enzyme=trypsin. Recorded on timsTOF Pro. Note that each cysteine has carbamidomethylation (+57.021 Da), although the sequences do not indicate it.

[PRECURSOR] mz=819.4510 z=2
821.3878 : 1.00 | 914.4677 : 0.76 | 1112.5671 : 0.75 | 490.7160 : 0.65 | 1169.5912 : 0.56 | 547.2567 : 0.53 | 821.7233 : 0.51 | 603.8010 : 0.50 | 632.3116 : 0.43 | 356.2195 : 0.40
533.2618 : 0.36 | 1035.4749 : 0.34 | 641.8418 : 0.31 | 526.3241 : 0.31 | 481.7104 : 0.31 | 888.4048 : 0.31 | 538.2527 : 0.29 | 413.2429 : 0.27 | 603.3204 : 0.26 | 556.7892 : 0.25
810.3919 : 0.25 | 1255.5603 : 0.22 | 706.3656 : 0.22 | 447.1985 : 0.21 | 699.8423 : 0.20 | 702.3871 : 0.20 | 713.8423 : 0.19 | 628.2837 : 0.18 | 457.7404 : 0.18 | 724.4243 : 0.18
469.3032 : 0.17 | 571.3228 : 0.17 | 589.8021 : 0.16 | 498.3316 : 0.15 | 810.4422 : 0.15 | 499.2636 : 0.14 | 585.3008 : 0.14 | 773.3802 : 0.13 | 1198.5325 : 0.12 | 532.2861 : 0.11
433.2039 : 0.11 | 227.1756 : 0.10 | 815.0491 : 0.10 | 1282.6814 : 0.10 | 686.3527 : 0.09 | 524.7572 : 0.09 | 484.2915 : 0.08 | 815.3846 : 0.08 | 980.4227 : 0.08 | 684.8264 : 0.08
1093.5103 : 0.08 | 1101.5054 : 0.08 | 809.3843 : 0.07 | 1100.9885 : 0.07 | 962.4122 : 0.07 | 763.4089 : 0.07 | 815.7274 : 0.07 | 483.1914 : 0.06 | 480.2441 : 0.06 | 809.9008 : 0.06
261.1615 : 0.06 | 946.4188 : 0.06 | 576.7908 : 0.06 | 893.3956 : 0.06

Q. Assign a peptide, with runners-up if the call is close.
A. LLELGPTPDVAQQTR [confident]

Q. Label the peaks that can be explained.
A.
  227.18 b2
  356.22 b3
  413.24 internal LELG
  457.74 y8++
  469.30 b4
  498.33 a5
  499.26 y9-H2O++
  526.32 b5
  532.29 y4
  556.79 y10++
  576.79 y11-NH3++
  585.30 y11++
  603.32 y5
  641.84 y12++
  702.39 y6
  706.37 y13++
  724.42 b7
  810.44 prec-H2O++
  914.47 y8
  1112.57 y10
  1169.59 y11
  1282.68 y12

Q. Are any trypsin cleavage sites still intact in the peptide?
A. None were missed.

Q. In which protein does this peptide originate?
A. Coatomer subunit alpha (XAT740_LOCUS15964, A0A814KRY4, Adineta ricciae), residues 1116 to 1130 (other genes whose proteins hold it: 3).

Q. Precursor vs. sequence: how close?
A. Theory gives m/z 819.4465; the error is then +5.5 ppm.

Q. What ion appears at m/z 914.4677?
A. m/z 914.4677 is assigned as y8, that is, the last 8 residues (PDVAQQTR), charge 1+.